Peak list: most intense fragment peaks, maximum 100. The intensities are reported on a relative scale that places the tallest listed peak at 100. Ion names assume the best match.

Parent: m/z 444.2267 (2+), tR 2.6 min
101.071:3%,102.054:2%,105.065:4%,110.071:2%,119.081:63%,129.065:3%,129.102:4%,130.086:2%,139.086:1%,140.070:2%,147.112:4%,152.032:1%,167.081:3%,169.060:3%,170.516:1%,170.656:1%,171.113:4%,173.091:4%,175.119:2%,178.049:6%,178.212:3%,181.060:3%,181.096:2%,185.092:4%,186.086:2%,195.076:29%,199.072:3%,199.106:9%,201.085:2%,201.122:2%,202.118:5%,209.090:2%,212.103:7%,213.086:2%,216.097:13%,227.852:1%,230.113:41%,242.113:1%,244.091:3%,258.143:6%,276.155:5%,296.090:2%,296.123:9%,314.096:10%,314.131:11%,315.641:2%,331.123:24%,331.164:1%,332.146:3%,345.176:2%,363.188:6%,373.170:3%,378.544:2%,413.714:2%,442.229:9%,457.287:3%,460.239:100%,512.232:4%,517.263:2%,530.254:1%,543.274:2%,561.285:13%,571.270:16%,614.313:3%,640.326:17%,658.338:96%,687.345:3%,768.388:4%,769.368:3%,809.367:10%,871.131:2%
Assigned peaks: 101.071 (imm Q), 102.054 (imm E), 129.102 (y1-H2O+), 130.086 (y1-NH3+), 147.112 (y1+), 167.081 (internal PS-H2O), 171.113 (internal PT-CO), 181.096 (internal PT-H2O), 185.092 (internal PS), 199.106 (internal PT), 202.118 (a2+), 212.103 (b2-H2O+), 213.086 (b2-NH3+), 230.113 (b2+), 258.143 (y2-H2O+), 276.155 (y2+), 345.176 (y3-H2O+), 363.188 (y3+), 442.229 (y4-H2O+), 460.239 (y4+), 512.232 (internal PTPSE), 543.274 (y5-H2O+), 561.285 (y5+), 640.326 (y6-H2O+), 658.338 (y6+), 768.388 (y7-H2O+), 769.368 (y7-NH3+)
Match: TQPTPSEK
Reliability: near certain
Modifications: none; Calculated monoisotopic mass: 886.4396 Da; Matched intensity: 57%; Measured neutral mass: 886.439 Da; Order not fixed by the main ion series: T1-Q2

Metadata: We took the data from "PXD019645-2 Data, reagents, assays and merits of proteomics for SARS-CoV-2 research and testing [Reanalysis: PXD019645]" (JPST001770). Proteolytic enzyme: trypsin. Instrument of acquisition: Orbitrap Fusion Lumos.